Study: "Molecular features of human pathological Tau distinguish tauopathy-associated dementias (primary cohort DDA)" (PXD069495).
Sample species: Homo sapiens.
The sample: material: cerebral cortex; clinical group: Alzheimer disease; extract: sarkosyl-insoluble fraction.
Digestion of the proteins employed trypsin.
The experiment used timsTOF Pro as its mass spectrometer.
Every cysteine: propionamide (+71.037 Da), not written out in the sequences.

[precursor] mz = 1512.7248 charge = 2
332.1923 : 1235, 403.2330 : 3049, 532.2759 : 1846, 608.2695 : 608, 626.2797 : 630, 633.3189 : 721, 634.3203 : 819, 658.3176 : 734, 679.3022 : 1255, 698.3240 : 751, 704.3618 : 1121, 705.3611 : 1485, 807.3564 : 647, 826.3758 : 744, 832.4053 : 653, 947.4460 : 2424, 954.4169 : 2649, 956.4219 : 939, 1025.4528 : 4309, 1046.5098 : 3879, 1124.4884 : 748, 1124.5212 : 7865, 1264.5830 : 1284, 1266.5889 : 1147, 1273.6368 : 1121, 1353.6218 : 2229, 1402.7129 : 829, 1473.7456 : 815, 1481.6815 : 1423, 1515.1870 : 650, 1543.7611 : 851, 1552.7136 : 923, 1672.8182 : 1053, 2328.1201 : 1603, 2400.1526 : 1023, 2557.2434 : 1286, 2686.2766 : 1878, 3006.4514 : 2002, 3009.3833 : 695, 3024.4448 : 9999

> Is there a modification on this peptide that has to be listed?
Yes, record cyclisation to pyroglutamate on the N-terminus.

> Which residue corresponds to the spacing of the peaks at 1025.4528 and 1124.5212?
Observed 99.0684, residue mass 99.0684, matched to valine (V).

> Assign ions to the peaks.
y3+ at 332.1923, y4+ at 403.2330, y5+ at 532.2759, y6+ at 633.3189, y7+ at 704.3618, y8+ at 832.4053, y9+ at 947.4460, y10+ at 1046.5098, y12+ at 1273.6368, y15+ at 1543.7611, y24+ at 2328.1201, y27+ at 2557.2434, y28+ at 2686.2766, b6+ at 626.2797, b9+ at 954.4169, b10+ at 1025.4528, b11+ at 1124.5212, b14+ at 1353.6218, b16+ at 1481.6815, b17+ at 1552.7136, b6-H2O+ at 608.2695, b7-H2O+ at 679.3022, b8-H2O+ at 807.3564, b13-H2O+ at 1264.5830, prec+ at 3024.4448

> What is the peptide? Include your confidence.
[-17.0265]-QQVEGTAQEAVSAAGAAAQQVVDQATEAGQK - 99%

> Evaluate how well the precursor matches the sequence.
A theoretical m/z of 1512.7289 puts the error at -2.7 ppm.

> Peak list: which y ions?
y3, y4, y5, y6, y7, y8, y9, y10, y12, y15, y24, y27 and y28.

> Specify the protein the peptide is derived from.
Adipogenesis regulatory factor (ADIRF, Q15847), residues 11 to 41.

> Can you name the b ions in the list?
b6, b9, b10, b11, b14, b16 and b17.